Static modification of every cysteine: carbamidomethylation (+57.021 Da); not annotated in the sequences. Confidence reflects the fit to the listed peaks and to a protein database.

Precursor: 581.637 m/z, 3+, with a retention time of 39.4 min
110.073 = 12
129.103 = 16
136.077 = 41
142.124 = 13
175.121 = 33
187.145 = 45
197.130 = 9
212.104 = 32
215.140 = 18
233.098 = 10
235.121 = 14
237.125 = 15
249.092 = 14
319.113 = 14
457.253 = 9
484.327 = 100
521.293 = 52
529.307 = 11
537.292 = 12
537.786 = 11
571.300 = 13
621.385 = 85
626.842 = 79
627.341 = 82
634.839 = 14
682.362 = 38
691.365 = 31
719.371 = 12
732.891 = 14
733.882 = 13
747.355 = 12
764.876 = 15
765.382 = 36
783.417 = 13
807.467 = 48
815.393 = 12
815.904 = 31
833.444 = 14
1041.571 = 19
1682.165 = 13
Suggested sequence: ITM[+15.9949]EPNPHWHPVLR
Assignment confidence: 99%
Modifications: oxidation on M3; Calculated mass: 1741.8722 Da; Cleavages seen: 8 of 13; Protein match: Alpha-ketoglutarate-dependent dioxygenase alkB homolog 3 (ALKBH3, Q96Q83); Species: Homo sapiens; Residues the ladder does not order: I1-T2, P5-N6, P7-H8, P11-L13
Peak identities:
110.073,immonium H
175.121,y(1)
187.145,a(2)
197.130,b(2)-18
212.104,PN internal
215.140,b(2)
235.121,PH internal
249.092,TM[+15.9949] internal
484.327,y(4)
521.293,y(8)^2
621.385,y(5)
626.842,y(10)^2
627.341,y(10)^2 13C
682.362,y(11)-18^2
691.365,y(11)^2
764.876,y(12)^2
807.467,y(6)
1041.571,y(8)

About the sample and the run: The sample under study is from Homo sapiens. For digestion, trypsin was used. The experiment used HCD for fragmentation.